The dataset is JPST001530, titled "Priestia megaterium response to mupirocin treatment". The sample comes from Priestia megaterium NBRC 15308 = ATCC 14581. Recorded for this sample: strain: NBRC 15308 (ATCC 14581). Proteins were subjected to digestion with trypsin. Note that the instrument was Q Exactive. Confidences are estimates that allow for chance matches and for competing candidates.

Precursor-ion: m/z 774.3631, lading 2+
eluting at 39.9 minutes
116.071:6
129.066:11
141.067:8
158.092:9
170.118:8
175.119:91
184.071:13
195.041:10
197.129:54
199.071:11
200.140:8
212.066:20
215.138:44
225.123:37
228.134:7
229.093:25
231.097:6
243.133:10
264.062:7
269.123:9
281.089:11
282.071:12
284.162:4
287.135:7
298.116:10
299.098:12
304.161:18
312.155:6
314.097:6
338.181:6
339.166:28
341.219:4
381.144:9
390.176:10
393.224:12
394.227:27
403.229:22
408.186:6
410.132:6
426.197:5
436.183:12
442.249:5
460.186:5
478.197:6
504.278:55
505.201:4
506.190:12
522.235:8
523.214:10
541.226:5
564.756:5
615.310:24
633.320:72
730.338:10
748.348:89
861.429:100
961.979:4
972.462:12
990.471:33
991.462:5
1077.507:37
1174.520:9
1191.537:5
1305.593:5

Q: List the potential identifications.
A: ELNNSELDETVER
Confidence: 99%
Lower-ranked matches: none in contention

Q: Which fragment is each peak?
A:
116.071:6 n/a
129.066:11 n/a
141.067:8 n/a
158.092:9 y(1)-NH3
170.118:8 n/a
175.119:91 y(1)
184.071:13 n/a
195.041:10 n/a
197.129:54 n/a
199.071:11 n/a
200.140:8 internal-LN-CO
212.066:20 n/a
215.138:44 a(2)
225.123:37 b(2)-H2O
228.134:7 internal-LN
229.093:25 internal-NN
231.097:6 internal-ET
243.133:10 b(2)
264.062:7 n/a
269.123:9 n/a
281.089:11 n/a
282.071:12 n/a
284.162:4 n/a
287.135:7 y(2)-NH3
298.116:10 n/a
299.098:12 n/a
304.161:18 y(2)
312.155:6 n/a
314.097:6 n/a
338.181:6 n/a
339.166:28 b(3)-H2O
341.219:4 n/a
381.144:9 n/a
390.176:10 n/a
393.224:12 n/a
394.227:27 n/a
403.229:22 y(3)
408.186:6 n/a
410.132:6 n/a
426.197:5 n/a
436.183:12 n/a
442.249:5 n/a
460.186:5 n/a
478.197:6 n/a
504.278:55 y(4)
505.201:4 n/a
506.190:12 n/a
522.235:8 n/a
523.214:10 n/a
541.226:5 b(5)-NH3
564.756:5 n/a
615.310:24 y(5)-H2O
633.320:72 y(5)
730.338:10 y(6)-H2O
748.348:89 y(6)
861.429:100 y(7)
961.979:4 n/a
972.462:12 y(8)-H2O
990.471:33 y(8)
991.462:5 n/a
1077.507:37 y(9)
1174.520:9 y(10)-NH3
1191.537:5 y(10)
1305.593:5 y(11)

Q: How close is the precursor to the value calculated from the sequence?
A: The error is +0.4 ppm relative to the theoretical m/z of 774.3628.

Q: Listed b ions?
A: b2.

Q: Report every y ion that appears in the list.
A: y1, y2, y3, y4, y5, y6, y7, y8, y9, y10 and y11.